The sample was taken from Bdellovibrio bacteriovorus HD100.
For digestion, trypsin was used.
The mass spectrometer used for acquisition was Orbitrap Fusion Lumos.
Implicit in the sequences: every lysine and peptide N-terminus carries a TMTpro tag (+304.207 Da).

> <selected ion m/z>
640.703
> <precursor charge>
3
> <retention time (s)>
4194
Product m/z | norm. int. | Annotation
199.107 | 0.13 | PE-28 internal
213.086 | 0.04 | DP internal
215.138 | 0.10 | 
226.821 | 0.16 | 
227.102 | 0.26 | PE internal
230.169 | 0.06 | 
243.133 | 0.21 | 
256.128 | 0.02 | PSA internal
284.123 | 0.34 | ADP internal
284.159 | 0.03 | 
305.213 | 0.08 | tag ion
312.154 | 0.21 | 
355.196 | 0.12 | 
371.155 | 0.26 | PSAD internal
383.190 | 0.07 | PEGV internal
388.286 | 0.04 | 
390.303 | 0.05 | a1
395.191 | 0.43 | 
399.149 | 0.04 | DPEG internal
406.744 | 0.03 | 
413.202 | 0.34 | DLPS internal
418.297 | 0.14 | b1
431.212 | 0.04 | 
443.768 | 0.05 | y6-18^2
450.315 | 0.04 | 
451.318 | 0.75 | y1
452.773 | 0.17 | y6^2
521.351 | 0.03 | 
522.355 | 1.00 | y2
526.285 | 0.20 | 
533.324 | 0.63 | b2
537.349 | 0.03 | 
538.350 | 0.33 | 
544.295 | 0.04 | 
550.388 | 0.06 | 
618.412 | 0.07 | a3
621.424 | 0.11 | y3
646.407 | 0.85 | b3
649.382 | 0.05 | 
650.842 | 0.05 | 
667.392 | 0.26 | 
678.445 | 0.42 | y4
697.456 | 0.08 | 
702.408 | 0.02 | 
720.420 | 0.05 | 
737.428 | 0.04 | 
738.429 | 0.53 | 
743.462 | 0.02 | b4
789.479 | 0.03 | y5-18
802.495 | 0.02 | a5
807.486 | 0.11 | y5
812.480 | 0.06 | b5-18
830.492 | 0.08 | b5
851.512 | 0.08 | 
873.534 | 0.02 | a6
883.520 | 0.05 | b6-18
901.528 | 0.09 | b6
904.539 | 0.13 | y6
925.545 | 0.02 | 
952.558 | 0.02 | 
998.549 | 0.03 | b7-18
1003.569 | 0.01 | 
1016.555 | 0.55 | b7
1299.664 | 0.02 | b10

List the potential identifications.
1) IDLPSADPEGVAK | near certain

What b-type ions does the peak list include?
b1, b2, b3, b4, b5, b6, b7 and b10.

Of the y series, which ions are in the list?
y1, y2, y3, y4, y5 and y6.